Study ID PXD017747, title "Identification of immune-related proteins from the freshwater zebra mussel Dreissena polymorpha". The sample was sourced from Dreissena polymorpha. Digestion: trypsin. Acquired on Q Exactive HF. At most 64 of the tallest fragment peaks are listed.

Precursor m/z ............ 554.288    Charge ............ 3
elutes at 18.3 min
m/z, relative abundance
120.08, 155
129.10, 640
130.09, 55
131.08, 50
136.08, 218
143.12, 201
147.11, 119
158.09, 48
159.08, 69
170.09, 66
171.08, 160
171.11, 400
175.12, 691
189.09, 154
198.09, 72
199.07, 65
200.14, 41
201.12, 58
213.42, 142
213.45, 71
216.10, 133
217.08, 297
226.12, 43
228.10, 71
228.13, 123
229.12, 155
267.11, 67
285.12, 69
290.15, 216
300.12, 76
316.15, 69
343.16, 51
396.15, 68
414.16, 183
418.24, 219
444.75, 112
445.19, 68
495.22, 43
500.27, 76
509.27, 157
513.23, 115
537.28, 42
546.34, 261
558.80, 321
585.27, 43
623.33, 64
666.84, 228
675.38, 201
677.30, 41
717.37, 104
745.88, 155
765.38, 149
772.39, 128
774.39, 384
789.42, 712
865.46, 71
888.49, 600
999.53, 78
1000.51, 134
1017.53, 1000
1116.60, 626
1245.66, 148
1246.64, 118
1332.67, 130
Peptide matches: {"IGGTSEVEVNEKKDR": "99%"}
PTMs: none
Formula: C68H117N21O27
Calculated monoisotopic mass: 1659.8428 Da
Bond coverage: 14 of 14
From protein: Heat shock protein 60 (DPMN_062056, A0A9D4HIY9)
Position in protein: 411-425
Organism: Dreissena polymorpha
Observed mass: 1659.842 Da
Residues the ladder does not order: none
Fragment annotation: {"int GT-CO": 131.08, "a2": 143.12, "y1-NH3": 158.09, "int GT": 159.08, "int TS-H2O": 171.08, "b2": 171.11, "y1": 175.12, "int TS": 189.09, "int GGT-H2O": 198.09, "int SE-H2O": 199.07, "a3": 200.14, "int EV-CO": 201.12, "int GGT": 216.10, "int SE": 217.08, "b3": 228.13, "int EV": 229.12, "y2": 290.15, "int SEV": 316.15, "int EVN": 343.16, "y3": 418.24, "y7(2+)": 444.75, "int SEVE": 445.19, "y8-H2O(2+)": 500.27, "y8(2+)": 509.27, "y4": 546.34, "y9(2+)": 558.80, "y10(2+)": 623.33, "y11(2+)": 666.84, "y5": 675.38, "y12(2+)": 717.37, "y13(2+)": 745.88, "y14-H2O(2+)": 765.38, "y6-NH3": 772.39, "y14(2+)": 774.39, "y6": 789.42, "y7": 888.49, "y8-H2O": 999.53, "y8-NH3": 1000.51, "y8": 1017.53, "y9": 1116.60, "y11": 1332.67}